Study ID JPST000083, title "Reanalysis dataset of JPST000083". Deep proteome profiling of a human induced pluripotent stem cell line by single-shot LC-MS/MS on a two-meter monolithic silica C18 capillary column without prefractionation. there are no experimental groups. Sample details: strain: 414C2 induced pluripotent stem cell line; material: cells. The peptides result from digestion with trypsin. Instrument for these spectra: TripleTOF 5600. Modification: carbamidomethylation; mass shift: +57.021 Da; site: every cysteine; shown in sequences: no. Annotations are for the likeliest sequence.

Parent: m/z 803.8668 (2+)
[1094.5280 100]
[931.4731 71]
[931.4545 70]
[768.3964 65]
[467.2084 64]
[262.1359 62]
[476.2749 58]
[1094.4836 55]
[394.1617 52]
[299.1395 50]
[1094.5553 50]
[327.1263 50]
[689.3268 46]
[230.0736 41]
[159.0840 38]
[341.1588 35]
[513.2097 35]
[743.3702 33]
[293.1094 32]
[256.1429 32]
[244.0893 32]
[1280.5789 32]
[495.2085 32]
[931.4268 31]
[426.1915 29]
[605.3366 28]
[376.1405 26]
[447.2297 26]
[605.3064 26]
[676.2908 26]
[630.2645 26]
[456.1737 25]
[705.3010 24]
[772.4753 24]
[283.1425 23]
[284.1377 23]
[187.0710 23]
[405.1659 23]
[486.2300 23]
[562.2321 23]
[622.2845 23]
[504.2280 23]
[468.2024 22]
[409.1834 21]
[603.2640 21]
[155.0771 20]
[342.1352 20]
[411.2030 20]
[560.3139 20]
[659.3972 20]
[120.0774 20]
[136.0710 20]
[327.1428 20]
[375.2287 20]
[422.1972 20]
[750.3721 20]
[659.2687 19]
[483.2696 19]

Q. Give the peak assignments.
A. {"y7": 931.45, "y2": 262.14, "y4": 476.27, "y8": 1094.48, "int YET": 394.16, "b4": 327.13, "y10²⁺": 689.33, "b3": 230.07, "int GPW": 341.16, "b5": 513.21, "y9": 1280.58, "b5-H2O": 495.21, "y5": 605.31, "int YYE": 456.17, "y3": 375.23, "y6-H2O": 750.37}

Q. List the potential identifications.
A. GDGPWYYYETIDK
Conf.: 0.99